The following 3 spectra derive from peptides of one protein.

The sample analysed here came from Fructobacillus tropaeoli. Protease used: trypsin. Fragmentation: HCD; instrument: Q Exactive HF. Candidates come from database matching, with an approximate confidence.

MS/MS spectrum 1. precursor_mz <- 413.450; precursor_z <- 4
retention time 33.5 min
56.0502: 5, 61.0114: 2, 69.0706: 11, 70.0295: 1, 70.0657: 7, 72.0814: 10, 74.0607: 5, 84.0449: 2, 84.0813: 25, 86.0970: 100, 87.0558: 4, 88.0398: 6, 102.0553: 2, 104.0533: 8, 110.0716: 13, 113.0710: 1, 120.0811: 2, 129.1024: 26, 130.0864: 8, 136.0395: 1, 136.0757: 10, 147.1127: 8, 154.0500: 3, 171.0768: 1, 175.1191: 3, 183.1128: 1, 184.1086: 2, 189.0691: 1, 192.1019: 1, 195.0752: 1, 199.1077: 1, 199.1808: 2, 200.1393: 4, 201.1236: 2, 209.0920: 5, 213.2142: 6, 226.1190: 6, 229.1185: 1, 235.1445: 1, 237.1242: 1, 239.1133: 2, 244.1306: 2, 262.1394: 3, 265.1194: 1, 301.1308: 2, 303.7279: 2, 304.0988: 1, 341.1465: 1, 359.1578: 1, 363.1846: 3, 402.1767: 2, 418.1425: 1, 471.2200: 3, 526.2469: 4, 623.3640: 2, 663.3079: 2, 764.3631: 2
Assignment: IDKDGMNITHYTDK
Confidence: confident, 99%
Alternatives: nothing close
Peak labels: 74.0607 (y1(2+)); 84.0813 (imm K-NH3); 86.0970 (imm L/I); 87.0558 (imm N); 88.0398 (imm D); 104.0533 (imm M); 110.0716 (imm H); 129.1024 (y1-H2O); 130.0864 (y1-NH3); 136.0757 (imm Y); 147.1127 (y1); 189.0691 (GM internal); 201.1236 (a2); 229.1185 (b2); 237.1242 (YT-CO internal); 239.1133 (TH internal); 244.1306 (y2-H2O); 262.1394 (y2); 265.1194 (YT internal); 301.1308 (HY internal); 359.1578 (DKD internal); 363.1846 (y3); 402.1767 (THY internal); 526.2469 (y4); 663.3079 (y5); 764.3631 (y6)

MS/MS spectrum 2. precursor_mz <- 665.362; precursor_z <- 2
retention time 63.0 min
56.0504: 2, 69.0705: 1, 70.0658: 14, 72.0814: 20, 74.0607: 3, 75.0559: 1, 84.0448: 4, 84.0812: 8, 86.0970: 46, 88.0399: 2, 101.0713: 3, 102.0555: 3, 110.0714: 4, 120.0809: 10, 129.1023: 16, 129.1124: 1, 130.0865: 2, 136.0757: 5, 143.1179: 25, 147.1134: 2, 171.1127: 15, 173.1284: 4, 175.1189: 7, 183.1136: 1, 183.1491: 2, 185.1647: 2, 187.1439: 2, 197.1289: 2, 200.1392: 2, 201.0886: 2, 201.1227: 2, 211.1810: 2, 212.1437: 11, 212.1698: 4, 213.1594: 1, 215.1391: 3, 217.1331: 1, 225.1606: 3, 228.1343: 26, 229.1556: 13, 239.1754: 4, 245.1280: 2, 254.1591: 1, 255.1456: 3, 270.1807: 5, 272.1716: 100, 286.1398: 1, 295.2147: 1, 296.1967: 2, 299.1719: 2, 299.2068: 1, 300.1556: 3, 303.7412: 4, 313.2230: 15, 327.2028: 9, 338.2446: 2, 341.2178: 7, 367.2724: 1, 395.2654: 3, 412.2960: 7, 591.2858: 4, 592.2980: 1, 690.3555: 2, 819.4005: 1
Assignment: GIGLVAEVFGDPR
Confidence: confident, 99%
Alternatives: nothing close
Peak labels: 70.0658 (imm P); 72.0814 (imm V); 84.0448 (imm E-H2O); 86.0970 (imm L/I); 88.0399 (imm D); 102.0555 (imm E); 120.0809 (imm F); 129.1124 (imm R); 143.1179 (a2); 171.1127 (b2); 175.1189 (y1); 185.1647 (LV-CO internal); 200.1392 (a3); 201.0886 (AE internal); 213.1594 (LV internal); 228.1343 (b3); 254.1591 (y2-H2O); 255.1456 (y2-NH3); 270.1807 (GLV internal); 272.1716 (y2); 300.1556 (VAE internal); 313.2230 (a4); 341.2178 (b4); 591.2858 (y5); 690.3555 (y6); 819.4005 (y7)

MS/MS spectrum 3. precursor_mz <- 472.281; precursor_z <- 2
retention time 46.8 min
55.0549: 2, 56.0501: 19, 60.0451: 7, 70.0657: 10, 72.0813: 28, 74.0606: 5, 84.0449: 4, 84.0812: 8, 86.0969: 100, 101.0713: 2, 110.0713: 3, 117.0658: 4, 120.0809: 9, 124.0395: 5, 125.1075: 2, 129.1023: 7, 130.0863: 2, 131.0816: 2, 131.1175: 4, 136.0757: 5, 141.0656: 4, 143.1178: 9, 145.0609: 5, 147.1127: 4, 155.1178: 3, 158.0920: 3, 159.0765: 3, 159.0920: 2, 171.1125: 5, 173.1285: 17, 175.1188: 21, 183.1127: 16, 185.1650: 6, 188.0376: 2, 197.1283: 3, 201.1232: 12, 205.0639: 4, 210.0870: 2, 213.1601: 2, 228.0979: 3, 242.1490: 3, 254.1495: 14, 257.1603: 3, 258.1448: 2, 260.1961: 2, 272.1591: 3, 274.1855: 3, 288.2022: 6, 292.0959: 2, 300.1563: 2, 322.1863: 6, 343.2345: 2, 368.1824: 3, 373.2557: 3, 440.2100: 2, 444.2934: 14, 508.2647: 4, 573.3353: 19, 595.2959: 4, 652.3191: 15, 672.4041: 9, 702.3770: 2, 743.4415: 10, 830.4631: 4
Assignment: LSAVEAVVR
Confidence: confident, 99%
Alternatives: nothing close
Peak labels: 60.0451 (imm S); 72.0813 (imm V); 84.0449 (imm E-H2O); 86.0969 (imm L/I); 131.0816 (SA-CO internal); 141.0656 (SA-H2O internal); 143.1178 (AV-CO internal); 158.0920 (y1-NH3); 159.0765 (SA internal); 171.1125 (AV internal); 173.1285 (a2); 175.1188 (y1); 183.1127 (b2-H2O); 201.1232 (b2); 254.1495 (b3-H2O); 257.1603 (y2-NH3); 258.1448 (SAV internal); 272.1591 (b3); 274.1855 (y2); 300.1563 (AVE internal); 373.2557 (y3); 444.2934 (y4); 573.3353 (y5); 672.4041 (y6); 743.4415 (y7)
Probably mixed in: SGM(ox)GSWFR, charge 2, m/z 472.21; its peaks: 145.0609 (b2); 292.0959 (b3); 322.1863 (y2); 508.2647 (y3); 595.2959 (y4); 652.3191 (y5)

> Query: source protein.
Amidophosphoribosyltransferase (purF, A0ABN9YYV0).

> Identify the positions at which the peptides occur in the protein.
GIGLVAEVFGDPR (66-78), IDKDGMNITHYTDK (239-252), LSAVEAVVR (352-360).

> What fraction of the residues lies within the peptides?
A total of 36 of 513 residues (7%).